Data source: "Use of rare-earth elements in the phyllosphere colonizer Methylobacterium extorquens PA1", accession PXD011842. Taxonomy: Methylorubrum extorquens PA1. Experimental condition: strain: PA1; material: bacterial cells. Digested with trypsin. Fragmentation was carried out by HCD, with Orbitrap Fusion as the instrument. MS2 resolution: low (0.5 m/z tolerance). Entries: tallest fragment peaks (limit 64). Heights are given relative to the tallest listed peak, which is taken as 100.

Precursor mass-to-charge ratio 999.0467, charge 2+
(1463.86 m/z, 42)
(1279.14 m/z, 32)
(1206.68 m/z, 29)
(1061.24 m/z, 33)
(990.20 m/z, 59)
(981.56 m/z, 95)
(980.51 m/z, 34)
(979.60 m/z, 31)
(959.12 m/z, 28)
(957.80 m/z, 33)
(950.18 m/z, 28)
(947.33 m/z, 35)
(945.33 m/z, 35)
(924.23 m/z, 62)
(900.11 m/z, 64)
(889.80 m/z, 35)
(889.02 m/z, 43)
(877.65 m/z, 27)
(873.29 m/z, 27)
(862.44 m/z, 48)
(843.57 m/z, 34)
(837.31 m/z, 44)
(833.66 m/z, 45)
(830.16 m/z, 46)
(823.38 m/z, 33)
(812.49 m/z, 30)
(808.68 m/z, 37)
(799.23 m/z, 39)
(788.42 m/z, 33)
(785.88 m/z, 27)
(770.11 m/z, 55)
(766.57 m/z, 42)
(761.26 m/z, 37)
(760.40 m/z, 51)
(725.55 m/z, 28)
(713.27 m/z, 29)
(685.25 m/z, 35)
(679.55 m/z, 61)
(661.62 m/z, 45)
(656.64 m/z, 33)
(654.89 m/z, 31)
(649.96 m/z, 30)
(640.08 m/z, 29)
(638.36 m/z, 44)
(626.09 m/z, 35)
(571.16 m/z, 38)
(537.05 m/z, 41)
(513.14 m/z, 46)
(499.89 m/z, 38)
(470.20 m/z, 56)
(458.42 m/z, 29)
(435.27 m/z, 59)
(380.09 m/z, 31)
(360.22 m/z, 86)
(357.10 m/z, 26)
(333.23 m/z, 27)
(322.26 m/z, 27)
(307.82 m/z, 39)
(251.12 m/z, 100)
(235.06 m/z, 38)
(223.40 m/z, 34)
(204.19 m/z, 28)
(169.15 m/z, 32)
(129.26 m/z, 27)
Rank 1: HLALVQEGGTALQYGVGVGK (confidence 90%)
Chemical formula: C89H145N25O27
Theoretical neutral mass: 1996.0742 Da
Precursor error: +2.3 ppm
Backbone bonds with an ion: 7 of 19
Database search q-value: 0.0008
Fragment annotation: y2 at 204.19, b2 at 251.12, b3 at 322.26, y4 at 360.22, b4 at 435.27, precursor-H2O++ at 990.20, y13 at 1206.68, y15 at 1463.86